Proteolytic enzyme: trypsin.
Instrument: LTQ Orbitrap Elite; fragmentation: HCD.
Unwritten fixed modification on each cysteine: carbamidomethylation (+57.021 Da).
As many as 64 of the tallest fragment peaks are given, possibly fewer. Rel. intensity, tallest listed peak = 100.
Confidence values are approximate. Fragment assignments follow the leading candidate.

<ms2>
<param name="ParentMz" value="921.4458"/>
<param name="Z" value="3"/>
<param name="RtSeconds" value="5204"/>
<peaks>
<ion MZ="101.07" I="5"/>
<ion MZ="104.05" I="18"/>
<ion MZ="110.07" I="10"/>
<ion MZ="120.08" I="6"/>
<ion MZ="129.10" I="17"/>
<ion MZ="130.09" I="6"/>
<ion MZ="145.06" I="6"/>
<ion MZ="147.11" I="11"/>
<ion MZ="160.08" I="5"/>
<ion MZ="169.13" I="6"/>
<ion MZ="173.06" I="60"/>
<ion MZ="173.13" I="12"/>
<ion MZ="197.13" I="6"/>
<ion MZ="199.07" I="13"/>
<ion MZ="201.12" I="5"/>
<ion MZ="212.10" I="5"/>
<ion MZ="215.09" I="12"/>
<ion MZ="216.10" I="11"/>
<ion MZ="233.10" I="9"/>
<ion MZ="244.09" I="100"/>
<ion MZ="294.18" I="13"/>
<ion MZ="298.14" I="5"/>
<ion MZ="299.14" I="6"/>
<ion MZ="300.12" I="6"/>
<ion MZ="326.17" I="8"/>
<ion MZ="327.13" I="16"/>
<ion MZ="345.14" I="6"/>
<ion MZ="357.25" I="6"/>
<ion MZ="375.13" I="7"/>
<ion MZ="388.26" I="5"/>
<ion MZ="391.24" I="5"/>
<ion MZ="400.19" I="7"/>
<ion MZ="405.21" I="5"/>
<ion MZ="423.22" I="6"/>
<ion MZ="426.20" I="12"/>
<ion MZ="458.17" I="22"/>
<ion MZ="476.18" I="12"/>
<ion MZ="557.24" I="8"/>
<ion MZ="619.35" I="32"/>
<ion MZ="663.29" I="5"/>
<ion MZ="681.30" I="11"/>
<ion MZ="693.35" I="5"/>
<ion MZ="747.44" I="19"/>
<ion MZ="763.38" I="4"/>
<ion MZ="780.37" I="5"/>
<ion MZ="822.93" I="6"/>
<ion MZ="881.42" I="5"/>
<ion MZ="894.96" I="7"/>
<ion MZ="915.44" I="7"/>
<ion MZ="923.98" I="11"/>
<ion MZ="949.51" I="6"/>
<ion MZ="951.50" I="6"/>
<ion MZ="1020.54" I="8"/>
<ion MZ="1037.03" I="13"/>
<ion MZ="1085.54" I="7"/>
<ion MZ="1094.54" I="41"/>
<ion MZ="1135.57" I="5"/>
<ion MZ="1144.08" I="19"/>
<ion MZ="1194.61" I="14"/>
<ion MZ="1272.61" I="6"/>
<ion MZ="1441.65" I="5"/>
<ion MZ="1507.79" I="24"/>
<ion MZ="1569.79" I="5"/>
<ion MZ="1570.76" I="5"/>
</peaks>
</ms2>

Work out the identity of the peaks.
147.11,y1+ +K
294.18,y2+ +F
423.22,y3+ +E
619.35,y5+ +PV
747.44,y6+ +K
949.51,y8+ +SD
1020.54,y9+ +A
1507.79,y13+
822.93,y14++ +H
894.96,y16++ +GS
951.50,y17++ +L
1037.03,y19++ +GN
1094.54,y20++ +N(deam)
1144.08,y21++ +V
1194.61,y22++ +T
173.06,b2+ +DG
244.09,b3+ +A
375.13,b4+ +M
476.18,b5+ +T
129.10,y1-H2O+
130.09,y1-NH3+
405.21,y3-H2O+
1085.54,y20-H2O++
1135.57,y21-NH3++
458.17,b5-H2O+
557.24,b6-H2O+
145.06,a2+
216.10,a3+
915.44,precursor-H2O+++
169.13,PV-CO internal
173.13,TV-CO internal
197.13,PV internal
201.12,TV internal
212.10,PN internal
215.09,MT-H2O internal
233.10,MT internal
326.17,PVE internal
400.19,N(deam)GNL internal
104.05,Imm-M
110.07,Imm-H
120.08,Imm-F

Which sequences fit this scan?
DGAMTVN(deam)GNLGSHPNYLASDKPVEFK [98%]

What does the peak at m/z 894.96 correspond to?
m/z 894.96 represents y16++, namely the last 16 residues (GSHPNYLASDKPVEFK), charge 2+.

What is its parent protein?
Peroxisomal catalase (CAT1, O13289), residues 368 to 393.

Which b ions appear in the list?
b2, b3, b4 and b5.